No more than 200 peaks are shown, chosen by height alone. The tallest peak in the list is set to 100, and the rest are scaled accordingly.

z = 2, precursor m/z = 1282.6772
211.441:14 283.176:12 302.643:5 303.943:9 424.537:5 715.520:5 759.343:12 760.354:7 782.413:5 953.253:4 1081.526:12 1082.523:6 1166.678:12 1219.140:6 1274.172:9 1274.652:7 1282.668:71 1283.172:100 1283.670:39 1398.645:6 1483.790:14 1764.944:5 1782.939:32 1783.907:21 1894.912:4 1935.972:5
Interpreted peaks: 1166.678 (y11), 1483.790 (y14), 1782.939 (y17), 782.413 (b9), 1081.526 (b12), 1398.645 (b15), 1935.972 (b20), 1764.944 (y17-H2O), 1274.172 (parent-NH3^2+), 1282.668 (parent^2+), 283.176 (PGK internal), 1082.523 (b12 isotope), 1283.172 (parent^2+ isotope), 1283.670 (parent^2+ 2nd isotope)
Possible sequences:
#1 AVNASGPGKPSDTSEPVLVEARPGTK | 60%
Precursor neutral mass: 2563.340 Da

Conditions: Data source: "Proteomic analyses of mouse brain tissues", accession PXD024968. The sample comes from Mus musculus. The protein sample was treated with trypsin for digestion. Which instrument and fragmentation? Q Exactive HF and HCD.